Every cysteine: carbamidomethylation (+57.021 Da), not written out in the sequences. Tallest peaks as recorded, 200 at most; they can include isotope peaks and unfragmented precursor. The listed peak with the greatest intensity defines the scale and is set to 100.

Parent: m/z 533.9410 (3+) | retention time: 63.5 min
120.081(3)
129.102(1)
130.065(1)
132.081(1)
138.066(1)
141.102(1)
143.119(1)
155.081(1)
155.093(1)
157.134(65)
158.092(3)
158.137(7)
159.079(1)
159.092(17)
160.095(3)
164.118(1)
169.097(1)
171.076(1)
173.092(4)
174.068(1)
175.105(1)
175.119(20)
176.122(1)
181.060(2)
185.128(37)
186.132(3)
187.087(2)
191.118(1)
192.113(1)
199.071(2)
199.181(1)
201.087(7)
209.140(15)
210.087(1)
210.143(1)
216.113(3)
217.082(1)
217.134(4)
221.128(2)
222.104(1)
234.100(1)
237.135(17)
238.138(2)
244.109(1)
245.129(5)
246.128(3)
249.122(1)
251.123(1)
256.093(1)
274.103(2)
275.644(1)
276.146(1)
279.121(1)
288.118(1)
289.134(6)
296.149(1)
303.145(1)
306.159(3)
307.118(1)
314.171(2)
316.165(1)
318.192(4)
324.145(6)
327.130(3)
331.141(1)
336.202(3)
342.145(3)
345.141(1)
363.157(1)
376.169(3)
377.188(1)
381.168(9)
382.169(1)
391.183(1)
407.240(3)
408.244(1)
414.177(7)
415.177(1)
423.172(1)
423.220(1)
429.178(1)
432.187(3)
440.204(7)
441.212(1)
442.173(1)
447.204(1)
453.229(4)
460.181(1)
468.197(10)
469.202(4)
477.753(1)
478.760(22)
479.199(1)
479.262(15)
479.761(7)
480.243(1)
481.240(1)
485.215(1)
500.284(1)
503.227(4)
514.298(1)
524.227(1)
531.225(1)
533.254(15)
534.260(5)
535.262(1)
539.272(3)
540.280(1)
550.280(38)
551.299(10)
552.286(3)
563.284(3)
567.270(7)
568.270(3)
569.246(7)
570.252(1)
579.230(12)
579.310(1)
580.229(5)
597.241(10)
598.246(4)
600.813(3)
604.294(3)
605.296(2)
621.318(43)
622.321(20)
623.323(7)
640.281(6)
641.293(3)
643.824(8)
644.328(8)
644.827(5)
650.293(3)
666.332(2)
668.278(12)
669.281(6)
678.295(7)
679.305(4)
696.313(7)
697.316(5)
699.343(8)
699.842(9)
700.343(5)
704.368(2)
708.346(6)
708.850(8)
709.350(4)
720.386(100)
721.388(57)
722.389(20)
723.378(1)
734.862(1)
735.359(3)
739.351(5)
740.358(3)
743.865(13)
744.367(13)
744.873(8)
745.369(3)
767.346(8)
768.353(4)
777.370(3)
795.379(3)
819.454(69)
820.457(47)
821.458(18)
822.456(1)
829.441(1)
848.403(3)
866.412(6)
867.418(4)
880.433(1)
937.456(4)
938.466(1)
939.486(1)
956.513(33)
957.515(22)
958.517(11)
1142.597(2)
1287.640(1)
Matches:
- LAESGWHVVAPFMR 99%
PTMs: none; Calculated mass: 1598.8028 Da; Precursor error: -1.0 ppm; Residues whose order the peaks leave open: S4-G5
Assigned peaks: 120.081: imm F | 141.102: internal-AP-CO | 157.134: a2 | 158.092: y1-NH3 | 158.137: a2 13C | 159.092: imm W | 160.095: imm W 13C | 169.097: internal-AP | 173.092: internal-AE-CO | 175.119: y1 | 176.122: y1 13C | 185.128: b2 | 186.132: b2 13C | 199.071: internal-ES-H2O | 201.087: internal-AE | 209.140: internal-HV-CO | 210.143: internal-HV-CO 13C | 216.113: internal-GW-CO | 217.082: internal-ES | 217.134: internal-PF-CO | 237.135: internal-HV | 238.138: internal-HV 13C | 244.109: internal-GW | 245.129: internal-PF | 251.123: internal-FM-CO | 256.093: internal-ESG-H2O | 274.103: internal-ESG | 275.644: y4(2+) | 276.146: y4(2+) 13C | 279.121: internal-FM | 288.118: internal-AES | 289.134: y2-NH3 | 296.149: internal-WH-CO | 306.159: y2 | 314.171: b3 | 316.165: internal-APF | 324.145: internal-WH | 331.141: internal-SGW | 336.202: internal-HVV | 345.141: internal-AESG | 376.169: internal-PFM | 381.168: internal-GWH | 382.169: internal-GWH 13C | 391.183: b7(2+) | 407.240: internal-HVVA | 408.244: internal-HVVA 13C | 423.220: internal-WHV | 447.204: internal-APFM | 453.229: y3 | 460.181: internal-ESGW | 468.197: internal-SGWH | 469.202: internal-SGWH 13C | 478.760: y8(2+) | 479.262: y8(2+) 13C | 479.761: y8(2+) 13C2 | 480.243: internal-GWHV | 481.240: internal-GWHV 13C | 550.280: y4 | 563.284: y9-NH3(2+) | 604.294: y5-NH3 | 605.296: y5-NH3 13C | 621.318: y5 | 622.321: y5 13C | 623.323: y5 13C2 | 643.824: y11(2+) | 644.328: y11(2+) 13C | 644.827: y11(2+) 13C2 | 699.343: y12-H2O(2+) | 699.842: y12-H2O(2+) 13C | 700.343: y12-H2O(2+) 13C2 | 708.346: y12(2+) | 708.850: y12(2+) 13C | 709.350: y12(2+) 13C2 | 720.386: y6 | 721.388: y6 13C | 722.389: y6 13C2 | 734.862: y13-H2O(2+) | 735.359: y13-NH3(2+) | 743.865: y13(2+) | 744.367: y13(2+) 13C | 744.873: y13(2+) 13C2 | 745.369: y13(2+) 13C3 | 819.454: y7 | 820.457: y7 13C | 821.458: y7 13C2 | 822.456: y7 13C3 | 880.433: b8 | 939.486: y8-NH3 | 956.513: y8 | 957.515: y8 13C | 958.517: y8 13C2 | 1142.597: y9

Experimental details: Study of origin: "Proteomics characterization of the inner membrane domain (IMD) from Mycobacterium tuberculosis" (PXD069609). Taxon: Mycobacterium tuberculosis TBR27. Membrane domains of Mycobacterium tuberculosis were separated by sucrose density gradient into the inner membrane domain (IMD) and the conventional plasma membrane-cell wall fraction (PM-CW). Proteomes were compared in biological triplicates. A separate IP experiment used PyrD-HA to purify IMD vesicles, with wild-type as negative control. Sample details: material: inner membrane domain fraction; medium: Middlebrook 7H9 with OADC. The sample was digested using trypsin. The peptides were measured on Q Exactive.